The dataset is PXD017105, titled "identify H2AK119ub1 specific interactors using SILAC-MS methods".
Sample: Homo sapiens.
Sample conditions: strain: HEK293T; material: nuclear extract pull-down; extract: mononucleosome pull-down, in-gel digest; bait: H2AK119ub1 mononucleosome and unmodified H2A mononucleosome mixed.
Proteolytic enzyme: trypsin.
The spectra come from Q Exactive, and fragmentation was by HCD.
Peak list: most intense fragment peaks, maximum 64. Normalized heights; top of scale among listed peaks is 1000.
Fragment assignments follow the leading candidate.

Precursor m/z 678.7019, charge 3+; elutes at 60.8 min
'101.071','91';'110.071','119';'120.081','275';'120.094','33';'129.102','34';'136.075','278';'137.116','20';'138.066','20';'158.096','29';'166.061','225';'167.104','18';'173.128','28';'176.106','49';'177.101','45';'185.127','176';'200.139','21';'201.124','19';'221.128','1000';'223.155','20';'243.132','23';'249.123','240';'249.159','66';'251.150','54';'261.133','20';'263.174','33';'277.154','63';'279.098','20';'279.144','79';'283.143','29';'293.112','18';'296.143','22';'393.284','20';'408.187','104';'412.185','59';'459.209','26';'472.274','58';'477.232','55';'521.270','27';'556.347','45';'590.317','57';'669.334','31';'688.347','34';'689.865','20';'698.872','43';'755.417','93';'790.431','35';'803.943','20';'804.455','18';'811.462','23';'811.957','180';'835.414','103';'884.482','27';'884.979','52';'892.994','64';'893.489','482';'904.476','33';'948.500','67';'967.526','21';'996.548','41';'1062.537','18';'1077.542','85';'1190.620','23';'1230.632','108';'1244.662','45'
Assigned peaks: y1+ +R[Label:13C(6)15N(4)] 185.127, y3+ +YE 477.232, y4+ +L 590.317, y6+ +IS 790.431, y7+ +N 904.476, y9+ +SA 1062.537, y11+ +PA 1230.632, y12++ +R[Label:13C(6)15N(4)] 698.872, y13++ +I 755.417, y14++ +L 811.957, y15++ +Y 893.489, b2+ +TF 249.123, b3+ +Y 412.185, b6+ +LIR[Label:13C(6)15N(4)] 804.455, b11+ 1244.662, y12-H2O++ 689.865, y15-NH3++ 884.979, b7-NH3+ 884.482, a2+ 221.128, internal IS-CO 173.128, internal IS 201.124, internal YL-CO 249.159, internal YL 277.154, internal YE 293.112, internal LIR[Label:13C(6)15N(4)] 393.284, internal YLIR[Label:13C(6)15N(4)] 556.347, immonium F 120.081, immonium Y 136.075
Candidate: TFYLIR[Label:13C(6)15N(4)]PASANISLYER[Label:13C(6)15N(4)] [99%]
Modifications: a heavy SILAC label on R6 and a heavy SILAC label on R17 | Monoisotopic mass: 2033.0849 Da | Species: Homo sapiens